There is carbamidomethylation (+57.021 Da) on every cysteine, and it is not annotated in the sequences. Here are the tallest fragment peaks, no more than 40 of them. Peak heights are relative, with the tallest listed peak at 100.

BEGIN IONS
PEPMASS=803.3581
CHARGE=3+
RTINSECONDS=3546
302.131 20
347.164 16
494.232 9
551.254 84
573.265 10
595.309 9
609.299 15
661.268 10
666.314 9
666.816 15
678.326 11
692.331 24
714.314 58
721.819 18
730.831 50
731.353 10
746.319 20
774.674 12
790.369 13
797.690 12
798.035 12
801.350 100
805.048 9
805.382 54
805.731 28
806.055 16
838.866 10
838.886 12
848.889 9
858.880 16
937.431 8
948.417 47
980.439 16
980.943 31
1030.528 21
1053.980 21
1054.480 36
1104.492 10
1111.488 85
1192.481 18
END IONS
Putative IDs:
1) SVDFSRPQLGEDEFSYGFDGR 99%
Molecular formula: C106H150N28O37
Intensity explained: 75%
Order taken from the database: S1-V2, S5-R6, P7-Q8, D19-R21
Fragment annotation:
y_3: 347.16
y_4: 494.23
y_5: 551.25
y_6: 714.31
y_7: 801.35
y_8: 948.42
y_10: 1192.48
y_11++: 661.27
y_13++: 746.32
y_15++: 858.88
y_17++: 980.44
y_18++: 1053.98
y_19++: 1111.49
b_3: 302.13
b_6: 692.33
b_9: 1030.53
b_12++: 666.31
b_13++: 730.83
b_13-H2O++: 721.82
b_15-H2O++: 838.89
precursor-NH3+++: 797.69
y_17++ M+1: 980.94
y_18++ M+1: 1054.48

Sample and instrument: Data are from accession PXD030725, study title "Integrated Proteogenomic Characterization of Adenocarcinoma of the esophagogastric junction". The biological material was derived from Homo sapiens. Sample details: material: esophagogastric junction tissue. Digestion protease: trypsin. Acquisition was done on autoflex.